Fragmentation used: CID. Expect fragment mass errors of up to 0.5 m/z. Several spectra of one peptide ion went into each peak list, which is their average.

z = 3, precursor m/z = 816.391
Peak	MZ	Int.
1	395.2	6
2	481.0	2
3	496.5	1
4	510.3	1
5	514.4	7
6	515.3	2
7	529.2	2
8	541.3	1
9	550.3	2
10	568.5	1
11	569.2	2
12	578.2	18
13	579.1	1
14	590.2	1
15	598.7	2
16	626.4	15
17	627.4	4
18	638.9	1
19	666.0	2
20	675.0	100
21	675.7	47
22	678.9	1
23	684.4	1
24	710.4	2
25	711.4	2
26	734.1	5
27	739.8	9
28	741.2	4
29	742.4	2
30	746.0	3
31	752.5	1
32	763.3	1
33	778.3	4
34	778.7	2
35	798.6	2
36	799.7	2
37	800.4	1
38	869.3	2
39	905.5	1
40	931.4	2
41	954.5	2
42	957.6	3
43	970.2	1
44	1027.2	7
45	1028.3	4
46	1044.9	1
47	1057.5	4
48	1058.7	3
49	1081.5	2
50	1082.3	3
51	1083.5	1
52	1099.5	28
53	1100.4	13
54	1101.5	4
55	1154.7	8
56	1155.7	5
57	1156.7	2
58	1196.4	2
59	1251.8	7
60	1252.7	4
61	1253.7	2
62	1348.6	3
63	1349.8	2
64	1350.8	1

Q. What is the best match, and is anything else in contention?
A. DDQGGLKQDAAPPPPHAIEDGYR
Conf.: almost certain

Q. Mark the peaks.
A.
675.0,y(12)++
1099.5,b(11)
578.2,y(10)++
626.4,y(11)++
1100.4,b(11) iso1
739.8,y(21)+++
1154.7,y(10)
1251.8,y(11)
1027.2,b(20)++
395.2,y(3)
1155.7,y(10) iso1
1252.7,y(11) iso1
1057.5,y(9)
1348.6,y(12)
746.0,y(14)++
957.6,b(9)
1058.7,y(9) iso1
481.0,y(8)++
1081.5,b(11)-H2O
710.4,y(13)++

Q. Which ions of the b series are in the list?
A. b9, b11 and b20.

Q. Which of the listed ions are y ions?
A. y3, y8, y9, y10, y11, y12, y13, y14 and y21.